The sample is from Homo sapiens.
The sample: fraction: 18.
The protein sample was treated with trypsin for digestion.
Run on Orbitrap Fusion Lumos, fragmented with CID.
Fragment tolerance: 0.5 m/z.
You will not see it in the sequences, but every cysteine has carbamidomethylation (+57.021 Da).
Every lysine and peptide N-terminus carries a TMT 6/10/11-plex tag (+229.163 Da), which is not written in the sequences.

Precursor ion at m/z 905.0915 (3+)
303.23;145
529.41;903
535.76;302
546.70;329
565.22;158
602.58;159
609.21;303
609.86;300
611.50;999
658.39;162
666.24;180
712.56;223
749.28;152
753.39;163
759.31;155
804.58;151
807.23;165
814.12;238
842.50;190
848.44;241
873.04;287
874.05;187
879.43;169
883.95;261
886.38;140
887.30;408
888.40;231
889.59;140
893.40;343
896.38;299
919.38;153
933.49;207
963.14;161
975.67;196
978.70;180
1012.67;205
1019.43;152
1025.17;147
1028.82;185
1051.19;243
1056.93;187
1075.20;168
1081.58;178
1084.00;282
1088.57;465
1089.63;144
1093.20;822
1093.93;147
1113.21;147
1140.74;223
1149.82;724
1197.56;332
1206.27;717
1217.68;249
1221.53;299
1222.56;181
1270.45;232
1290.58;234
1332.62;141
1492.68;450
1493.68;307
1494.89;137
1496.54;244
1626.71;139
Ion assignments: 303.23 [y2+]; 529.41 [y4+]; 611.50 [y9++]; 658.39 [y5+]; 712.56 [y11++]; 759.31 [b5+]; 848.44 [y6+]; 933.49 [b15++]; 1019.43 [b16-H2O++]; 1084.00 [b17-H2O++]; 1088.57 [b8+]; 1089.63 [b8+ isotope]; 1093.20 [b17++]; 1140.74 [b18-H2O++]; 1149.82 [b18++]; 1206.27 [b19++]; 1221.53 [y9+]; 1222.56 [y9+ isotope]; 1290.58 [b10+]; 1492.68 [b12+]; 1493.68 [b12+ isotope]
Hits:
- GWTGQESLSDSDPEM(ox)W(kyn)ELLQR - 90%
Elemental formula: C113[13C]4H178N29[15N]O42S; Precursor error: -0.5 ppm; Bonds covered: 9 of 20; From protein: Serine hydroxymethyltransferase, mitochondrial (SHMT2, P34897); Position in protein: 42-62; Taxon: Homo sapiens